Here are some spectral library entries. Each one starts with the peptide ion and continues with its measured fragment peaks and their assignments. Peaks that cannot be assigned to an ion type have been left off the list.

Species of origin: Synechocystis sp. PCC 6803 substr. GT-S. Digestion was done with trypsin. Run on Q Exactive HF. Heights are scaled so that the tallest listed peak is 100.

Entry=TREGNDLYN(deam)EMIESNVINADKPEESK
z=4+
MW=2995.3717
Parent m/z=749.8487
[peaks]
1559.7490	8 "y14"
1430.7159	9 "y13"
1343.6790	4 "y12"
1324.5530	9 "b11"
1229.6350	6 "y11"
1193.5050	23 "b10"
1130.5690	25 "y10"
1106.5100	26 "y19++ 13C"
1106.0090	17 "y19++"
1097.5020	8 "y19-NH3++"
1064.4590	8 "b9"
1024.4800	40 "y18++"
1017.4830	26 "y9"
1015.9680	6 "y18-NH3++"
1015.4680	3 "y18-H2O++"
1000.4620	4 "y9-NH3"
966.9644	8 "y17++"
949.4367	41 "b8"
921.4391	8 "a8"
902.4442	40 "y16++"
893.9313	4 "y16-NH3++"
836.9223	38 "y15++"
832.3992	7 "y7"
786.3730	100 "b7"
780.3802	51 "y14++"
771.8740	10 "y14-NH3++"
771.3749	8 "y14-H2O++"
738.0074	13 "y19+++ 13C"
737.6753	5 "y19+++"
717.3760	17 "y6"
715.8589	22 "y13++"
673.2885	93 "b6"
597.2567	5 "b10++"
589.2831	29 "y5"
566.2898	4 "y10++ 13C"
565.7896	4 "y10++"
558.2626	6 "b5"
489.1988	4 "int N(deam)EMI"
430.1934	6 "int ESNV"
408.1398	8 "int YN(deam)E"
393.6910	6 "b7++"
376.1169	12 "int N(deam)EM"
374.1751	4 "int EMI"
337.1485	11 "b6++"
279.0971	6 "int YN(deam)"
258.1557	5 "b2"
245.1311	5 "int MI"
245.0766	18 "int N(deam)E"
243.1339	4 "int IE"
234.1446	11 "y2"
217.1369	12 "int MI-CO"
217.0817	10 "int ES"
Probability: 99%

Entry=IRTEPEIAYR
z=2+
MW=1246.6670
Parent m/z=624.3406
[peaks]
978.4930	42 "y8"
910.5000	20 "b8"
839.4612	7 "b7"
748.3970	54 "y6"
726.3792	23 "b6"
522.3043	21 "y4"
500.2821	33 "b4"
321.1579	16 "y2-NH3"
270.1924	14 "b2"
253.1653	35 "b2-NH3"
175.1188	100 "y1"
158.0922	7 "y1-NH3"
136.0759	19 "immonium Y"
112.0871	6 "immonium R-NH3"
Probability: 99%

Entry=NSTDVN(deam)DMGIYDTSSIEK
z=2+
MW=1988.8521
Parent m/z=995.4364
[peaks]
1788.7910	4 "y16"
1688.7480	21 "y15 13C"
1687.7430	16 "y15"
1572.7100	26 "y14"
1473.6470	100 "y13"
1456.6130	3 "y13-NH3"
1455.6500	4 "y13-H2O"
1359.6130	18 "y12 13C"
1358.6200	12 "y12"
1244.5900	28 "y11 13C"
1243.5850	27 "y11"
1112.5410	42 "y10"
1055.5341	13 "y9"
942.4401	48 "y8"
886.3880	4 "y16-NH3++"
779.3779	22 "y7"
729.2706	4 "b7-H2O"
664.3503	24 "y6"
563.3016	13 "y5"
517.2245	18 "b5"
500.2048	10 "b5-NH3"
499.2154	6 "b5-H2O"
489.2320	15 "a5"
476.2730	5 "y4"
418.1560	57 "b4"
403.1826	5 "int STDV"
401.1335	11 "b4-NH3"
400.1459	18 "b4-H2O"
389.2417	4 "y3"
316.1506	4 "int TDV"
304.1145	9 "int STD"
303.1287	4 "b3"
286.1030	4 "b3-NH3"
285.1194	12 "b3-H2O"
276.1543	10 "y2"
258.1450	4 "y2-H2O"
217.0824	3 "int TD"
202.0816	34 "b2"
174.0865	10 "a2"
147.1122	3 "y1"
Probability: 90%

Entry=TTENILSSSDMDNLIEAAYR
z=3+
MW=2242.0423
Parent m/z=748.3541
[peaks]
1521.6710	4 "b14"
1408.5890	6 "b13"
1294.5490	6 "b12"
1064.5370	12 "y9"
1048.4850	8 "b10"
1047.5120	4 "y9-NH3"
949.5110	11 "y8"
835.4670	13 "y7"
759.3869	4 "b7"
722.3821	91 "y6"
672.3555	14 "b6"
655.3346	6 "b6-NH3"
654.3460	5 "b6-H2O"
609.2982	100 "y5"
591.2875	6 "y5-H2O"
559.2715	23 "b5"
542.2480	10 "b5-NH3"
541.2601	5 "b5-H2O"
531.2767	6 "a5"
480.2562	36 "y4"
446.1873	11 "b4"
409.2184	15 "y3"
377.1274	3 "int SSSD"
361.6950	3 "y6++"
357.1766	4 "int ENI"
338.1815	12 "y2"
314.1348	4 "b3-H2O"
244.0923	5 "int EN"
231.0976	3 "int TE"
230.0765	3 "int DN"
228.1340	4 "int NI"
213.0869	3 "int TE-H2O"
203.1024	7 "b2"
200.1391	4 "int NI-CO"
185.0919	6 "b2-H2O"
175.1175	7 "y1"
Probability: 99%

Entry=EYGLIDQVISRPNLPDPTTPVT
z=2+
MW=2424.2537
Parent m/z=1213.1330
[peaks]
2111.0879	41 "b19 13C"
2110.0920	27 "b19"
2093.0669	30 "b19-NH3"
2092.0811	19 "b19-H2O"
2009.0330	9 "b18"
1963.0540	9 "y18"
1850.9740	30 "y17 13C"
1849.9580	23 "y17"
1810.9370	54 "b16"
1793.9110	12 "b16-NH3"
1734.9340	8 "y16"
1606.8790	14 "y15"
1599.8550	60 "b14 13C"
1598.8550	52 "b14"
1580.8430	9 "b14-H2O"
1571.8530	12 "a14 13C"
1570.8630	10 "a14"
1507.8101	38 "y14"
1485.7660	10 "b13"
1394.7250	40 "y13"
1307.6949	20 "y12"
1274.6750	64 "b11"
1256.6680	9 "b11-H2O"
1151.5950	40 "y11"
1046.5360	9 "b19-H2O++"
1031.5430	10 "b9"
940.4944	7 "y9"
918.4579	20 "b8"
900.4504	12 "b8-H2O"
827.4143	46 "y8"
819.3903	7 "b7"
801.3838	7 "b7-H2O"
615.3335	43 "y6"
576.3020	10 "b5"
558.2979	10 "b5-H2O"
548.3085	8 "a5"
512.2343	15 "int PDPTT"
496.2773	7 "int PTTPV"
463.2189	20 "b4"
445.2075	17 "b4-H2O"
435.2218	10 "a4"
417.2341	23 "y4"
399.2240	9 "y4-H2O"
350.1342	11 "b3"
316.1865	100 "y3"
300.1558	7 "int PTT"
298.1758	18 "y3-H2O"
282.1453	10 "int PTT-H2O"
197.1284	51 "int PV"
169.1334	27 "int PV-CO"
Probability: 99%